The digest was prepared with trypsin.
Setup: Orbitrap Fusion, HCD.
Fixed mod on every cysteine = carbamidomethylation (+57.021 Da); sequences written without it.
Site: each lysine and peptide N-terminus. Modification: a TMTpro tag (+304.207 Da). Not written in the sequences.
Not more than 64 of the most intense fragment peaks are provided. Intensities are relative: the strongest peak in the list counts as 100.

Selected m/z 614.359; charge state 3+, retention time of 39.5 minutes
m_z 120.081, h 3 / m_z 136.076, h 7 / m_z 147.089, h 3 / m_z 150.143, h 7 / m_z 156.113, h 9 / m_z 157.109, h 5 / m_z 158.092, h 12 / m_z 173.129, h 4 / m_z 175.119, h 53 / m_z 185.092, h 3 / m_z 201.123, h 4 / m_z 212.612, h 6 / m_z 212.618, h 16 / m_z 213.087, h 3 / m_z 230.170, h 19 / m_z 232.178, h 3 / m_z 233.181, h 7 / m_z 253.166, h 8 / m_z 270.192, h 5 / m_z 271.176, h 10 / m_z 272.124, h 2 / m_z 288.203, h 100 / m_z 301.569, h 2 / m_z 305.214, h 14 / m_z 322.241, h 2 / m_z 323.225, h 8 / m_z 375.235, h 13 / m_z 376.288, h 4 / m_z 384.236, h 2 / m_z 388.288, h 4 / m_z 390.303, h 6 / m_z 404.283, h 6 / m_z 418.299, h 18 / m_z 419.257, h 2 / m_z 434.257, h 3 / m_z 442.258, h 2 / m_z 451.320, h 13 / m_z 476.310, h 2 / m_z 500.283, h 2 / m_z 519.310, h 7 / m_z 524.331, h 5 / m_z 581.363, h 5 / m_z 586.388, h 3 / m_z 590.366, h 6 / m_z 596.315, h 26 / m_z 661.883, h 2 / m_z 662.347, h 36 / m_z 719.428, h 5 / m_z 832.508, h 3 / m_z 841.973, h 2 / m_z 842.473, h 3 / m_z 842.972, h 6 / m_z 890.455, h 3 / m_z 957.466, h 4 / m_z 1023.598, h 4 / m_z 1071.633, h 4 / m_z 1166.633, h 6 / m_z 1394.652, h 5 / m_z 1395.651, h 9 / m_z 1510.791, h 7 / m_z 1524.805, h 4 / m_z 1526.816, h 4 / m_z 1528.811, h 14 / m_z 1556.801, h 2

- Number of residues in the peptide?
  Number of residues: 11.

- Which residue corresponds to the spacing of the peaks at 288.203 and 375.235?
  The interval measures 87.032 and matches serine (S), residue mass 87.032.

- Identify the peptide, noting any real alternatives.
  VDKLDASESLR
Certainty: very high, 99%
Could also be: none

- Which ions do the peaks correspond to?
  157.109 (y1-H2O), 158.092 (y1-NH3), 173.129 (internal-SL-CO), 175.119 (y1), 201.123 (internal-SL), 270.192 (y2-H2O), 271.176 (y2-NH3), 288.203 (y2), 305.214 (cleaved tag), 375.235 (y3), 376.288 (a1), 404.283 (b1), 476.310 (b3²⁺), 519.310 (b2), 581.363 (b5-H2O²⁺), 590.366 (b5²⁺), 661.883 (y9²⁺), 662.347 (y6), 890.455 (y8)

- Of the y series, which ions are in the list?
  y1, y2, y3, y6, y8 and y9.

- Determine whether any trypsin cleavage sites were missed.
  Cleavage was missed after K3, for a total of 1.

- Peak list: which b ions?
  b1, b2, b3 and b5.

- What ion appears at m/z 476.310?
  What appears at m/z 476.310 is b3²⁺, namely the first 3 residues (VDK), charge 2+.